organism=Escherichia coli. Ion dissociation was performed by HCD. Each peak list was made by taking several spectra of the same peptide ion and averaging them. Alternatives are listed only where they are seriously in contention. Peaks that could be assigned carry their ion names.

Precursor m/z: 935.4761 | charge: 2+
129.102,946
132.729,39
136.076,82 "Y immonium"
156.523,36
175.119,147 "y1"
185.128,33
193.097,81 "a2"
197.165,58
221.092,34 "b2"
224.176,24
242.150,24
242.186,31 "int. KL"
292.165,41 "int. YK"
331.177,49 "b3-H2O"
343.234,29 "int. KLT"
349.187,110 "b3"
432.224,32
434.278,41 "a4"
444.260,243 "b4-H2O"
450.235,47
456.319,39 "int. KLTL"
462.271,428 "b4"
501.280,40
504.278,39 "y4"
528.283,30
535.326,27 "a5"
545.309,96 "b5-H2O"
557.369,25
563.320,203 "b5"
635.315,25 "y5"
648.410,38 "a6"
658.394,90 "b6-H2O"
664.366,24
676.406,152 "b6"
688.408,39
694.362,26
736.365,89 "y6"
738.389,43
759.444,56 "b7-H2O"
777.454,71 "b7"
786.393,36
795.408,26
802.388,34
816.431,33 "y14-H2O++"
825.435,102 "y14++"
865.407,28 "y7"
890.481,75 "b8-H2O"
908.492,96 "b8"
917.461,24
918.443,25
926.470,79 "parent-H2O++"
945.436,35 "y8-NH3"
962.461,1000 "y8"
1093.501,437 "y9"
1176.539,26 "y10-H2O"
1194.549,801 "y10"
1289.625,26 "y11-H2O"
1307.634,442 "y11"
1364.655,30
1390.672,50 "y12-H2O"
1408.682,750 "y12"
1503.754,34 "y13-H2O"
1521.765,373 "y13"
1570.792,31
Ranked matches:
  GYKLTLTMPETMSIER: 99%
PTMs: none | Theoretical neutral mass: 1868.9376 Da | Matched intensity: 80% | Bonds covered: 12 of 15 | From protein: Cysteine synthase A (cysK, P0ABK5) | Location: 85-100 | Organism: Escherichia coli | Order not fixed by the main ion series: G1-Y2, S13-E15